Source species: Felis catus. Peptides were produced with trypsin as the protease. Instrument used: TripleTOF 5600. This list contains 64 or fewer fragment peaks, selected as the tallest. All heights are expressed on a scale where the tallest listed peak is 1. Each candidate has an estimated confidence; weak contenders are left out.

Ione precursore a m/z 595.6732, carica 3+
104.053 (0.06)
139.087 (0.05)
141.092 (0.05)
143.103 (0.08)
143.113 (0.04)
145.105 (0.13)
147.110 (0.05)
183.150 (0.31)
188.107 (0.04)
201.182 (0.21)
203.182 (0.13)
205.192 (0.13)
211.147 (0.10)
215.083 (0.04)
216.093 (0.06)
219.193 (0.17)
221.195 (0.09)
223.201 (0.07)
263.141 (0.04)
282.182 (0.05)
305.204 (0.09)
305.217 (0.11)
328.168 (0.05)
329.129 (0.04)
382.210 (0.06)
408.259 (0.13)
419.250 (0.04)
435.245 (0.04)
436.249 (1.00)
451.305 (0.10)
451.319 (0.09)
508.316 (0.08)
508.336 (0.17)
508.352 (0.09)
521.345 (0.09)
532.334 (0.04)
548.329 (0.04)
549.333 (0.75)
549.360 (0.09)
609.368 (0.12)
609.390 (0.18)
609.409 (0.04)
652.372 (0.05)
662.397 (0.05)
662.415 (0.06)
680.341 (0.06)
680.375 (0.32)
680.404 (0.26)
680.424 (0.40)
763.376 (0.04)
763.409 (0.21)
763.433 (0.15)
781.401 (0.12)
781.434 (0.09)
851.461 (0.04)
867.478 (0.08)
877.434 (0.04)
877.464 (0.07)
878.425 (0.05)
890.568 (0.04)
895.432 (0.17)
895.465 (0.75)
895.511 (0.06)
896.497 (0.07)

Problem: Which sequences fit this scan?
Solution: (itraq8)-MIMTNPIATGK(itraq8)
Match confidence: near certain

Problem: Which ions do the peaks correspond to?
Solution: 104.05 M immonium, 282.18 internal PIA, 408.26 a1, 436.25 b1, 451.32 y1, 508.34 y2, 521.35 a2, 549.33 b2, 609.39 y3, 652.37 a3, 662.42 y4-H2O, 680.38 b3, 680.42 y4, 763.41 b4-H2O, 781.43 b4, 877.46 b5-H2O, 878.43 b5-NH3, 890.57 y6, 895.47 b5

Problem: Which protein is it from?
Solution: LIM and cysteine rich domains 1 (LMCD1, A0ABI7VXJ9), residues 99 to 109.

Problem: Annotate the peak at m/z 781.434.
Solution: Identity of m/z 781.434: b4 - the first 4 residues (MIMT), charge 1+.

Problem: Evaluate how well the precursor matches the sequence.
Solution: The calculated m/z equals 595.6789; accordingly, the error equals -9.6 ppm.